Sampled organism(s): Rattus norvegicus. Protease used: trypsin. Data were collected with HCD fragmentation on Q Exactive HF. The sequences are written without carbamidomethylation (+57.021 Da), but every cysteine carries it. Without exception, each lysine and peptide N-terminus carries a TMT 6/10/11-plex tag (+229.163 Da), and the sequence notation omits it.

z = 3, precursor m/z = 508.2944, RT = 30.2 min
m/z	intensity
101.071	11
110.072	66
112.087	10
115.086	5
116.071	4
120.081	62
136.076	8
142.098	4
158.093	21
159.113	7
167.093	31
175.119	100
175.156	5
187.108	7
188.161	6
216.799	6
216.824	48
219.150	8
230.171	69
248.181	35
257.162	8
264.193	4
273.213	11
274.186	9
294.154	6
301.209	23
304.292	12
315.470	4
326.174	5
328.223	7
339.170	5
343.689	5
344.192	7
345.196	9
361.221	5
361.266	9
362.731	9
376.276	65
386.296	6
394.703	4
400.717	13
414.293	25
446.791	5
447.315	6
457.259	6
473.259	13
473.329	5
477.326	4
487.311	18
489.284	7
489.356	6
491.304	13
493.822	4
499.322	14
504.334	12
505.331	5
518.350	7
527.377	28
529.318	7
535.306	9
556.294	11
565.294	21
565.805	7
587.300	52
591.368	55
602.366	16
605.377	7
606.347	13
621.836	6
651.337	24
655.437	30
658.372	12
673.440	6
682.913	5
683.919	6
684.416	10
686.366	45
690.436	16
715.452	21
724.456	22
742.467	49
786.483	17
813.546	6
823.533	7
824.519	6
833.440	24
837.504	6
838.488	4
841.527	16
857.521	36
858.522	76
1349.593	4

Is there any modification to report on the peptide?
No.

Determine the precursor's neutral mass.
First m/z − 1.00728, then × 3: 1521.861 Da.

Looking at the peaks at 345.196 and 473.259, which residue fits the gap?
Between the peaks lies a gap of 128.063, matching glutamine (Q), for which the residue mass is 128.059.

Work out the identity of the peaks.
230.171 = intact tag, 376.276 = y1, 120.081 = immonium F, 591.368 = y3, 587.300 = b3, 686.366 = b4, 833.440 = b5, 487.311 = y2-NH3, 690.436 = y4, 473.259 = b2, 504.334 = y2, 658.372 = a4, 101.071 = immonium Q, 345.196 = b1, 837.504 = y5

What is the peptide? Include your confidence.
DQNVFVSQK (confidence 99%)

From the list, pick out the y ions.
y1, y2, y3, y4 and y5.

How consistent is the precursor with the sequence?
+3.7 ppm, based on a calculated m/z of 508.2925.

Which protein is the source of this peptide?
Collagen alpha-3(VI) chain (Col6a3, A0A8I6AHL9), residues 1845 to 1853 (shared; other genes: 1).

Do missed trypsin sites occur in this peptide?
It has none.